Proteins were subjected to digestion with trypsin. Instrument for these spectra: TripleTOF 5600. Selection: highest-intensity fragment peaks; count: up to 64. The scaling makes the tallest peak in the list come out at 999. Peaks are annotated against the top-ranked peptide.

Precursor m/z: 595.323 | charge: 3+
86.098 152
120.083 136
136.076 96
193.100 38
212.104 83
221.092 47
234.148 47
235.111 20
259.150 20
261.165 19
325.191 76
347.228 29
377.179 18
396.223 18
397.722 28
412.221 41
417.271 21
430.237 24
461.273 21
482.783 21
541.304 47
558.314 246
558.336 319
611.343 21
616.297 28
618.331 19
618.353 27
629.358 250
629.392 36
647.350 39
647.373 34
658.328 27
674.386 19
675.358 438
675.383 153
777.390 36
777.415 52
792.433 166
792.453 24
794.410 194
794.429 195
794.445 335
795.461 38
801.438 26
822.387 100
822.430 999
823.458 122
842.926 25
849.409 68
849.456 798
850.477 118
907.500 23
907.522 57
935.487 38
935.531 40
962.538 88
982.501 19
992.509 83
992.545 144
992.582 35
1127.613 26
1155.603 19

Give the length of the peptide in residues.
17 residues in total.

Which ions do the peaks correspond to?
{"234.148": "y2+", "347.228": "y3+", "461.273": "y4+", "558.314": "y5+", "629.358": "y6+", "792.433": "y7+", "849.456": "y8+", "962.538": "y9+", "417.271": "b3+", "618.331": "b6+", "675.358": "b7+", "822.430": "b8+", "935.531": "b9+", "992.545": "b10+", "1155.603": "b11+", "541.304": "y5-NH3+", "611.343": "y6-H2O+", "658.328": "b7-NH3+", "907.522": "a9+", "1127.613": "a11+", "193.100": "internal GY-CO", "212.104": "internal PN", "221.092": "internal GY", "235.111": "internal YA", "325.191": "internal PNL", "396.223": "internal APNL", "412.221": "internal PNLS", "86.098": "imm L/I", "120.083": "imm F", "136.076": "imm Y"}

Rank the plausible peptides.
RFLGSGGFIGYAPNLSK (99%)

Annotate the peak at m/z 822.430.
The ion b8+ accounts for m/z 822.430: the first 8 residues (RFLGSGGF), charge 1+.